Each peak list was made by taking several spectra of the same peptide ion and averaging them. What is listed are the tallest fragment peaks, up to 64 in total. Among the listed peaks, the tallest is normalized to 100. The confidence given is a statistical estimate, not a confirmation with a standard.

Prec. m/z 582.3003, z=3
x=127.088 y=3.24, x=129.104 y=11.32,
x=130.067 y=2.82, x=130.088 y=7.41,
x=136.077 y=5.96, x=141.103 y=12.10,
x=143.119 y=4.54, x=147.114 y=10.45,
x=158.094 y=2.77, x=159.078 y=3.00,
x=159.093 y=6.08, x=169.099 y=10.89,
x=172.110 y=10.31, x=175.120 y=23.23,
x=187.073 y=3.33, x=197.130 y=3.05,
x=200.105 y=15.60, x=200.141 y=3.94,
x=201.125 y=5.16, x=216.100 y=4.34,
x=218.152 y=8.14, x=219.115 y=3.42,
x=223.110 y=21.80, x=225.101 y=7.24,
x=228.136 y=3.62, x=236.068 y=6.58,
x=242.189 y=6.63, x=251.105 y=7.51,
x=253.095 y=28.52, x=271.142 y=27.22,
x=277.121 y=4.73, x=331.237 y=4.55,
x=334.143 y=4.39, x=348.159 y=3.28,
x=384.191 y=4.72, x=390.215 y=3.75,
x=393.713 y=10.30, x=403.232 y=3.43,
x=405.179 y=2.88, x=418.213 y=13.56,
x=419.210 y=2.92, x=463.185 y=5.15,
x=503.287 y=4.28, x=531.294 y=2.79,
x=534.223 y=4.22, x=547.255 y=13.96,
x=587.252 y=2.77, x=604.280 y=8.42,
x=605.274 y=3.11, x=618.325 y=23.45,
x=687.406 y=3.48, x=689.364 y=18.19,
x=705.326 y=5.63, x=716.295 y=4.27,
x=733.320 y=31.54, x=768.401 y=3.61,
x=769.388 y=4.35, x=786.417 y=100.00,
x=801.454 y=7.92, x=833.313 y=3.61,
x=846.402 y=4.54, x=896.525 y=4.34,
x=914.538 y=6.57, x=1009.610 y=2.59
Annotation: 786.42 [y7] | 733.32 [b7] | 271.14 [b3] | 618.33 [y5] | 175.12 [y1] | 689.36 [y6] | 200.11 [b2] | 547.26 [b5] | 418.21 [b4] | 141.10 [PA-CO internal] | 169.10 [PA internal] | 172.11 [a2] | 393.71 [y7^2] | 604.28 [b6] | 705.33 [a7] | 463.19 [FEGE internal] | 277.12 [FE internal] | 384.19 [PASQ internal] | 846.40 [b8] | 334.14 [FEG internal] | 769.39 [y7-NH3] | 216.10 [SQ internal] | 390.22 [a4] | 768.40 [y7-H2O] | 403.23 [y3] | 219.12 [AF internal] | 187.07 [EG internal] | 348.16 [AFE internal] | 605.27 [b6 isotope] | 159.08 [AS internal] | 419.21 [b4 isotope] | 405.18 [AFEG internal] | 531.29 [y4] | 158.09 [y1-NH3]
Sequences that fit:
1) (cam)-AAAFEGELIPASQIDR	99%
PTMs: carbamidomethylation on the N-terminus
Bond coverage: 13 of 15
Protein's organism: Escherichia coli

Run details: The specimen is from Escherichia coli. Ion dissociation was performed by HCD.